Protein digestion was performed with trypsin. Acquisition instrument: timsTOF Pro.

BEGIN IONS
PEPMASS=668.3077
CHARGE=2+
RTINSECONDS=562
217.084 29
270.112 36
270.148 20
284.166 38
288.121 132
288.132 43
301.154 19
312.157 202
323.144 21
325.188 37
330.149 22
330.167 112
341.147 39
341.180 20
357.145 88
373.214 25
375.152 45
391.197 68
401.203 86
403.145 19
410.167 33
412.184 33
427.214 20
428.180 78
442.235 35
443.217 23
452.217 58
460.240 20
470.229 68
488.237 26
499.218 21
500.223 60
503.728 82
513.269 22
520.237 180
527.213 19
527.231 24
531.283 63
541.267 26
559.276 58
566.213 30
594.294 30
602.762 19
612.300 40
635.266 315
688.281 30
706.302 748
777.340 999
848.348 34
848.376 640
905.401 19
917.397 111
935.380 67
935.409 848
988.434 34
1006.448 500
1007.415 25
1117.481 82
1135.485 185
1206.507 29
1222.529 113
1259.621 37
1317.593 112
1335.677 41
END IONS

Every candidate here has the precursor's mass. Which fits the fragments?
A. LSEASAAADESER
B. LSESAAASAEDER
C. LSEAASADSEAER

(A)
b and y ions matched: 15 for A, 10 for B and 10 for C.

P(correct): 0.99
Peak annotations: 217.084 = internal SE; 288.121 = internal SEA; 301.154 = internal ASAA; 312.157 = b3-H2O; 330.167 = b3; 375.152 = internal SEAS; 391.197 = y3; 401.203 = b4; 403.145 = internal ADES; 460.240 = a5; 470.229 = b5-H2O; 488.237 = b5; 503.728 = y10++; 520.237 = y4; 531.283 = a6; 541.267 = b6-H2O; 559.276 = b6; 602.762 = y12-H2O++; 612.300 = b7-H2O; 635.266 = y5; 706.302 = y6; 777.340 = y7; 848.376 = y8; 917.397 = y9-H2O; 935.409 = y9; 988.434 = y10-H2O; 1006.448 = y10; 1117.481 = y11-H2O; 1135.485 = y11; 1222.529 = y12